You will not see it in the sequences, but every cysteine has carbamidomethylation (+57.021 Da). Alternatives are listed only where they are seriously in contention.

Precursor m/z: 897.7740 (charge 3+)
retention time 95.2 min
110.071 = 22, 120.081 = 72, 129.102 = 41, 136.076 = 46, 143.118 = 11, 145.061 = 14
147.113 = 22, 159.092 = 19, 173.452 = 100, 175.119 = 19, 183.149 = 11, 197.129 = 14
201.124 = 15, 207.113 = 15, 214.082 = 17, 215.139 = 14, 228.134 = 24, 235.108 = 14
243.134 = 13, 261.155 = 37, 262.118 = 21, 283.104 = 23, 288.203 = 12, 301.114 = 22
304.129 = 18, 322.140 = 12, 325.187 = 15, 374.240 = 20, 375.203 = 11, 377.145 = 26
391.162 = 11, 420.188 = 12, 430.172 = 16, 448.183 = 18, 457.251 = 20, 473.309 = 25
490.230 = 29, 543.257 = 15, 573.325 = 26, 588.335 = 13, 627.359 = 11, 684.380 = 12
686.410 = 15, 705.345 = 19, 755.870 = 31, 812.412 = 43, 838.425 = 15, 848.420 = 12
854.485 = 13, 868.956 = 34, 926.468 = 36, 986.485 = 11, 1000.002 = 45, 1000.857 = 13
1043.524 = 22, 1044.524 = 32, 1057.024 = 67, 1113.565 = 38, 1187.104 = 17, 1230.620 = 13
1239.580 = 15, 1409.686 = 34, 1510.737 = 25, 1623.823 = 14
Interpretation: GSSSFLNFDILTGLTHHM[Oxidation]EDVLNK
P(correct): 95%
Close rivals: none found
Precursor error: -0.3 ppm
Protein match: histidine kinase (cheA, A0AA86AL82)
Residues: 51-74
Protein's organism: Sulfurospirillum multivorans
Stretches of unproven order: G1-S2, G13-L14, T15-E19
Peaks accounted for:
110.071 = 22 [Imm-H], 120.081 = 72 [Imm-F], 129.102 = 41 [y1-H2O], 136.076 = 46 [n/a], 143.118 = 11 [n/a], 145.061 = 14 [b2]
147.113 = 22 [y1], 159.092 = 19 [n/a], 173.452 = 100 [n/a], 175.119 = 19 [n/a], 183.149 = 11 [n/a], 197.129 = 14 [LT-H2O internal]
201.124 = 15 [n/a], 207.113 = 15 [SF-CO internal], 214.082 = 17 [b3-H2O], 215.139 = 14 [LT internal], 228.134 = 24 [LN internal], 235.108 = 14 [SF internal]
243.134 = 13 [n/a], 261.155 = 37 [y2], 262.118 = 21 [NF internal], 283.104 = 23 [n/a], 288.203 = 12 [n/a], 301.114 = 22 [b4-H2O]
304.129 = 18 [SSF-H2O internal], 322.140 = 12 [SSF internal], 325.187 = 15 [n/a], 374.240 = 20 [y3], 375.203 = 11 [FLN internal], 377.145 = 26 [NFD internal]
391.162 = 11 [n/a], 420.188 = 12 [n/a], 430.172 = 16 [n/a], 448.183 = 18 [b5-H2O], 457.251 = 20 [n/a], 473.309 = 25 [y4]
490.230 = 29 [LNFD internal], 543.257 = 15 [n/a], 573.325 = 26 [n/a], 588.335 = 13 [y5], 627.359 = 11 [n/a], 684.380 = 12 [n/a]
686.410 = 15 [n/a], 705.345 = 19 [y12^2+], 755.870 = 31 [y13^2+], 812.412 = 43 [y14^2+], 838.425 = 15 [n/a], 848.420 = 12 [n/a]
854.485 = 13 [n/a], 868.956 = 34 [y15^2+], 926.468 = 36 [y16^2+], 986.485 = 11 [n/a], 1000.002 = 45 [y17^2+], 1000.857 = 13 [n/a]
1043.524 = 22 [n/a], 1044.524 = 32 [n/a], 1057.024 = 67 [y18^2+], 1113.565 = 38 [y19^2+], 1187.104 = 17 [y20^2+], 1230.620 = 13 [y21^2+]
1239.580 = 15 [y10], 1409.686 = 34 [y12], 1510.737 = 25 [y13], 1623.823 = 14 [y14]

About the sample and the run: Species listed for the study: Sulfurospirillum multivorans and Sulfurospirillum cavolei NBRC 109482. The sample: material: cells; extract: crude extract, short SDS gel cleanup. Digestion: trypsin. For these measurements the instrument was Orbitrap Fusion and fragmentation was done by HCD.